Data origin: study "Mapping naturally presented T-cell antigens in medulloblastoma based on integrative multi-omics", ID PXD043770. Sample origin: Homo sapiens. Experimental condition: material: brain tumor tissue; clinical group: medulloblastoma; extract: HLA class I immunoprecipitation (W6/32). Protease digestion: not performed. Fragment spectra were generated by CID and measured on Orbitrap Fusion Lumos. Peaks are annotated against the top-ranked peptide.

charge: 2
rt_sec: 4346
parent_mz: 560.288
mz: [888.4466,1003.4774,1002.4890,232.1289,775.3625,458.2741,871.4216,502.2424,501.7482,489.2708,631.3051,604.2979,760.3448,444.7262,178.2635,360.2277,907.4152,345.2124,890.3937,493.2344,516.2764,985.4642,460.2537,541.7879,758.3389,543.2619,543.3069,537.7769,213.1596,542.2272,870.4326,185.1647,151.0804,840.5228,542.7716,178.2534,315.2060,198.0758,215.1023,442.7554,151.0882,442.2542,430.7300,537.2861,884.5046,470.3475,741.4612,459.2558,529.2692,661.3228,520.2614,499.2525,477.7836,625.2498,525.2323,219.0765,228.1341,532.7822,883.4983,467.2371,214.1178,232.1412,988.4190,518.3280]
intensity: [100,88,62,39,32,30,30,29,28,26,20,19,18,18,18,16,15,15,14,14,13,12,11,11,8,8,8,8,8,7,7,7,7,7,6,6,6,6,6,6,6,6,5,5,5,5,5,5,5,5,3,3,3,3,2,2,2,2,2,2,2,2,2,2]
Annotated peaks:
mz,ion
232.13,y2+ +NV
345.21,y3+ +I
459.26,y4+ +N
516.28,y5+ +G
631.31,y6+ +D
760.34,y7+ +E
907.42,y8+ +F
213.16,b2+ +IV
360.23,b3+ +F
489.27,b4+ +E
604.30,b5+ +D
661.32,b6+ +G
775.36,b7+ +N
888.45,b8+ +I
1002.49,b9+ +N
214.12,y2-H2O+
215.10,y2-NH3+
499.25,y5-NH3+
890.39,y8-NH3+
758.34,b7-NH3+
870.43,b8-H2O+
871.42,b8-NH3+
985.46,b9-NH3+
185.16,a2+
228.13,internal NI
Best hit: IVFEDGNINV
Probability: 99%
Close rivals: n/a
Theoretical neutral mass: 1118.5608 Da | Share of listed intensity explained: 56% | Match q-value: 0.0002 | Organism: Homo sapiens